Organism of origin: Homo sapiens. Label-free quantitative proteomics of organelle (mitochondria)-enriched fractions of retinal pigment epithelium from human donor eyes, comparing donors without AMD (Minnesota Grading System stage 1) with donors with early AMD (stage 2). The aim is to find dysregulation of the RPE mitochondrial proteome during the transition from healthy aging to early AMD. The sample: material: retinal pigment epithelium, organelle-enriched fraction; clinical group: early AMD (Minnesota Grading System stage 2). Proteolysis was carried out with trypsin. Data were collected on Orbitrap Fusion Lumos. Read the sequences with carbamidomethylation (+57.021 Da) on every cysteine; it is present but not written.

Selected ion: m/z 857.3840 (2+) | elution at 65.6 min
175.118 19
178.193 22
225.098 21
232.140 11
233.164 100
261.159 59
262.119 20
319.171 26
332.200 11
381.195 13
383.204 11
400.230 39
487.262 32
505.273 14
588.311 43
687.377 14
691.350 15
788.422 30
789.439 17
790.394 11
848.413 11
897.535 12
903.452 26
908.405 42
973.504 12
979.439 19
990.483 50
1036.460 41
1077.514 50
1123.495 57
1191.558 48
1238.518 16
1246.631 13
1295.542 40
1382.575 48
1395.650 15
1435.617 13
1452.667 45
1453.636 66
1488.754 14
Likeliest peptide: LFASGDSGAGCWSVSGR
Estimated probability: 0.99
Molecular formula: C72H108N22O25S
Mass error: -2.5 ppm
Share of listed intensity explained: 51%
Cleavages seen: 13 of 16
From protein: Tripeptidyl-peptidase 1 (TPP1, O14773)
Location: 355-371
Neutral mass: 1712.753 Da
Cleavage: one end was not made by the enzyme
Order not shown by the fragments: L1-F2, G10-C11, S13-V14
Fragment assignments: 175.118 y1 | 232.140 y2 | 233.164 a2 | 261.159 b2 | 319.171 y3 | 332.200 b3 | 400.230 y4-H2O | 487.262 y5-H2O | 505.273 y5 | 691.350 y6 | 908.405 y8 | 979.439 y9 | 1036.460 y10 | 1123.495 y11 | 1238.518 y12 | 1295.542 y13 | 1382.575 y14